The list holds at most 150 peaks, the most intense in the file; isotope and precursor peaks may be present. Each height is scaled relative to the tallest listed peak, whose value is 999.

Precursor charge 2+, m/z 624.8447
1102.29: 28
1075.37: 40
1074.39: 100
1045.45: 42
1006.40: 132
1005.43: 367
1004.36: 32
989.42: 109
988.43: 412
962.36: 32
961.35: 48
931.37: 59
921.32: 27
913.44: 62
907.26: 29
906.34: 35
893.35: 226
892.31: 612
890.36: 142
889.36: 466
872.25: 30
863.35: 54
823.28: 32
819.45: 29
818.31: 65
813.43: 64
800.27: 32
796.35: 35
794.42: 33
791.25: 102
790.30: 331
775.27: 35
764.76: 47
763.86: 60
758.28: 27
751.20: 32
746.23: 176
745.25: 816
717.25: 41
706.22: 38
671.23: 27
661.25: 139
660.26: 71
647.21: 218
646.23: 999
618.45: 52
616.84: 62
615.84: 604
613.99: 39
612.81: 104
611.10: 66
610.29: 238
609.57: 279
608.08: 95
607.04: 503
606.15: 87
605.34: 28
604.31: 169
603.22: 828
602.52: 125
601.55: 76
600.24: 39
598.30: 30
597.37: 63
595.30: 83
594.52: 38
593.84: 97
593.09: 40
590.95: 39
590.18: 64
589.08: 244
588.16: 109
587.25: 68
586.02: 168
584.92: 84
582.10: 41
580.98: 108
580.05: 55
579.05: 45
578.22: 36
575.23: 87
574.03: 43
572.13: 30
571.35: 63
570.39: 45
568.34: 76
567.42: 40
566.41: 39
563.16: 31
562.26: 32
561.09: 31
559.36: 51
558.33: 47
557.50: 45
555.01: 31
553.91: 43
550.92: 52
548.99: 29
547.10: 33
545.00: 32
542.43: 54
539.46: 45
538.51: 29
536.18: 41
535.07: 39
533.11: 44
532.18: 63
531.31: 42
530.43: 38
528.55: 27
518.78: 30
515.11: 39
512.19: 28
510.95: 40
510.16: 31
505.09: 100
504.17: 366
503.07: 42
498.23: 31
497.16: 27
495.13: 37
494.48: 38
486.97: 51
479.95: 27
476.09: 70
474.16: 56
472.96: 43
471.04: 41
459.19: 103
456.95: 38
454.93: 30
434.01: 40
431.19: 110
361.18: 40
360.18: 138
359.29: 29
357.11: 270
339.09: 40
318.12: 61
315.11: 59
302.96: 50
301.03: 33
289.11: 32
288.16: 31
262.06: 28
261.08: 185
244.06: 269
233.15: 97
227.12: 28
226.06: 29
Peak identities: 318.12 (y3 +NGK); 431.19 (y4 +I); 532.18 (y5 +T); 661.25 (y6 +E); 790.30 (y7 +E); 889.36 (y8 +V); 988.43 (y9 +V); 261.08 (b2 +FL); 360.18 (b3 +V); 459.19 (b4 +V); 588.16 (b5 +E); 717.25 (b6 +E); 818.31 (b7 +T); 931.37 (b8 +I); 1045.45 (b9 +N); 301.03 (y3-NH3); 244.06 (b2-NH3); 913.44 (b8-H2O); 233.15 (a2); 615.84 (precursor-H2O++); 361.18 (b3 M+1); 791.25 (y7 M+1); 819.45 (b7 M+1); 890.36 (y8 M+1); 989.42 (y9 M+1)
Top candidate: FLVVEETINGK (confidence 0.99)
Formula: C57H93N13O18 | Theoretical neutral mass: 1247.6762 Da | Error: -1.0 ppm | Explained intensity: 25% | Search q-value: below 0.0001 | Source protein: Phosphatase NudJ (nudJ, P0AEI8) | Protein positions: 18-28

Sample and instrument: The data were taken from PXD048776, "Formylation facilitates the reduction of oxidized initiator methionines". Sample source (organism): Escherichia coli. Sample details: method: C18 nanoLC, Orbitrap Fusion Lumos, positive mode, DDA CID. Digestion was done with trypsin. Dissociation method: CID. The fragment scans are low resolution (about ±0.5 m/z).